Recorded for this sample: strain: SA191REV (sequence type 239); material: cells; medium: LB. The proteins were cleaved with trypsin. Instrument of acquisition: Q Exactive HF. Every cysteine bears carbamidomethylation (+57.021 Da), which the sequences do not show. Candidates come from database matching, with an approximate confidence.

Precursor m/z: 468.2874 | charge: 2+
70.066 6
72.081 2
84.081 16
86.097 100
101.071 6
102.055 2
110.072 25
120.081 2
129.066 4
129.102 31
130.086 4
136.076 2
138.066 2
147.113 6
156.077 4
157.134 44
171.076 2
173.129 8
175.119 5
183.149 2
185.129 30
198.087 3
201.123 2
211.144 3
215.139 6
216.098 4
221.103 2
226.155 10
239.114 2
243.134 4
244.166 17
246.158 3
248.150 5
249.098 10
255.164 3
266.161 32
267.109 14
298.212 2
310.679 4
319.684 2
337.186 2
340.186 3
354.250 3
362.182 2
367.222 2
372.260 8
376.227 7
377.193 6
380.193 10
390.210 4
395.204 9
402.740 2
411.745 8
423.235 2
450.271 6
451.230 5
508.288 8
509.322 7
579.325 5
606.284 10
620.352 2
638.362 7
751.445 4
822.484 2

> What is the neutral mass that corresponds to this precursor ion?
934.560 Da, which is the difference m/z − 1.00728 multiplied by 2.

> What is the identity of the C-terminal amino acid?
Residue: lysine (K).

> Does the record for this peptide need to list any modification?
No, nothing to report.

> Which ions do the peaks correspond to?
immonium P = 70.066 | immonium K-NH3 = 84.081 | immonium L/I = 86.097 | immonium E = 102.055 | immonium H = 110.072 | y1-H2O+ = 129.102 | y1-NH3+ = 130.086 | y1+ = 147.113 | a2+ = 157.134 | b2+ = 185.129 | LE-CO internal = 215.139 | y2-H2O+ = 226.155 | EH-CO internal = 239.114 | LE internal = 243.134 | y2+ = 244.166 | EH-H2O internal = 249.098 | y4++ = 255.164 | HK internal = 266.161 | EH internal = 267.109 | b3+ = 298.212 | y5-H2O++ = 310.679 | y5++ = 319.684 | y3-H2O+ = 354.250 | LEH-H2O internal = 362.182 | y6-H2O++ = 367.222 | y3+ = 372.260 | y6++ = 376.227 | EHK-H2O internal = 377.193 | LEH internal = 380.193 | EHK internal = 395.204 | y7-H2O++ = 402.740 | y7++ = 411.745 | ALEH internal = 451.230 | LEHK internal = 508.288 | y4+ = 509.322 | y5-H2O+ = 620.352 | y5+ = 638.362 | y6+ = 751.445 | y7+ = 822.484

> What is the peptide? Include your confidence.
LALEHKPK
Estimated probability: 0.99

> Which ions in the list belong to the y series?
y1, y2, y3, y4, y5, y6 and y7.

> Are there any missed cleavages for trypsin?
Zero.

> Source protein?
Serine hydroxymethyltransferase (glyA, P66803), residues 158 to 165.